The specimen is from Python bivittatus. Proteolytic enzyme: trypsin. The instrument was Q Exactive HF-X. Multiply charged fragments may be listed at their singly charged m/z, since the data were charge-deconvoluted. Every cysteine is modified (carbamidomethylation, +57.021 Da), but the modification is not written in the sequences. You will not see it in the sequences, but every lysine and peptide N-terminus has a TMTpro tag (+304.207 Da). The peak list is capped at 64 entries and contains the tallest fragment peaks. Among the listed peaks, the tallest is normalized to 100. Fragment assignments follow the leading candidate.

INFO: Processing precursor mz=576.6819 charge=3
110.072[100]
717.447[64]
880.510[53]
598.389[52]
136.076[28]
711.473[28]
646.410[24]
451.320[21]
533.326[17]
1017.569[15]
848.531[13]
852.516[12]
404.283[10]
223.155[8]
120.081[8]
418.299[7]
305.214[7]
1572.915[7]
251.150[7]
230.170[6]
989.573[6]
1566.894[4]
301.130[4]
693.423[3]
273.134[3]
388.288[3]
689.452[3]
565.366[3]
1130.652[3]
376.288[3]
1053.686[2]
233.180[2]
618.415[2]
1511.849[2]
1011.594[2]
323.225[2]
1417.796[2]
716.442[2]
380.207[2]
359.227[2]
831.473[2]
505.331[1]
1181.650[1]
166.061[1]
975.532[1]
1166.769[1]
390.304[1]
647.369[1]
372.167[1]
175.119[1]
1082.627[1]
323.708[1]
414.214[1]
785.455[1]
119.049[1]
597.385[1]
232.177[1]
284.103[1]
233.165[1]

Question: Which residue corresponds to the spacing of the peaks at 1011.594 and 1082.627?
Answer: For a gap of 71.033, the match is alanine (A), with residue mass 71.037.

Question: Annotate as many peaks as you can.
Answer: y1 +K at 451.320, y2 +F at 598.389, y3 +L at 711.473, y4 +H at 848.531, y5 +Y at 1011.594, y6 +A at 1082.627, b1 +V at 404.283, b2 +E at 533.326, b3 +L at 646.410, b4 +A at 717.447, b5 +Y at 880.510, b6 +H at 1017.569, b7 +L at 1130.652, a1 at 376.288, a2 at 505.331, a3 at 618.415, a4 at 689.452, a5 at 852.516, a6 at 989.573, int. HL-CO at 223.155, int. HL at 251.150, int. YH-CO at 273.134, int. YH at 301.130, int. AYH at 372.167, int. YHL at 414.214, Imm-H at 110.072, Imm-F at 120.081, Imm-Y at 136.076, intact tag at 305.214

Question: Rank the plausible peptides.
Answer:
- VELAYHLFK: 99%

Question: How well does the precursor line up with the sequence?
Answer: Referenced to the computed m/z of 576.6829, the error is -1.6 ppm.

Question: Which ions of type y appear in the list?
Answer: y1, y2, y3, y4, y5 and y6.

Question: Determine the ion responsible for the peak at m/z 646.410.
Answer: m/z: 646.410 | Ion: b3 | Description: the first 3 residues (VEL), charge 1+

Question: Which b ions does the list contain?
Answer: b1, b2, b3, b4, b5, b6 and b7.